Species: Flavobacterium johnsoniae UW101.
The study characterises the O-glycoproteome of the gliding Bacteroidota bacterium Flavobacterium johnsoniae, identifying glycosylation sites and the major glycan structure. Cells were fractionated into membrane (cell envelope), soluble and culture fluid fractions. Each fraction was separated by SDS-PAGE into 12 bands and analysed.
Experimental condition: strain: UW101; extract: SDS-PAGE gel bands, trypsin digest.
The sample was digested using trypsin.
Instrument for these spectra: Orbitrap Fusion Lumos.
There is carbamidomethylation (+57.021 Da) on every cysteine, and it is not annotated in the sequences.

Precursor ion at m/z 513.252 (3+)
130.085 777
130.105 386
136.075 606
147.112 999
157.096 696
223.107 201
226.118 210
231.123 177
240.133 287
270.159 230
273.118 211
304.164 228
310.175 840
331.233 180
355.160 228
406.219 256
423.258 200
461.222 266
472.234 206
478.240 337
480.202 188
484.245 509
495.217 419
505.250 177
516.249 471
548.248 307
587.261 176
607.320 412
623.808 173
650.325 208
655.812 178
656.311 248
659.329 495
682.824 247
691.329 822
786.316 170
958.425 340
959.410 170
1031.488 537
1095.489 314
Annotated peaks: 147.112 y(1), 310.175 y(2), 423.258 y(3), 958.425 y(7), 1095.489 y(8), 548.248 y(8) 2+, 655.812 y(10) 2+, 691.329 y(11) 2+, 461.222 y(11) 3+, 157.096 b(2), 130.085 y(1)-NH3, 607.320 y(4)-H2O, 1031.488 y(8)-CH4SO, 516.249 y(8)-CH4SO 2+, 623.808 y(10)-CH4SO 2+, 659.329 y(11)-CH4SO 2+, 136.075 immonium Y, 656.311 y(10) 2+ isotope
Putative peptide: GVASKHDM[Oxidation]AW[Oxidation]IYK (confidence 70%)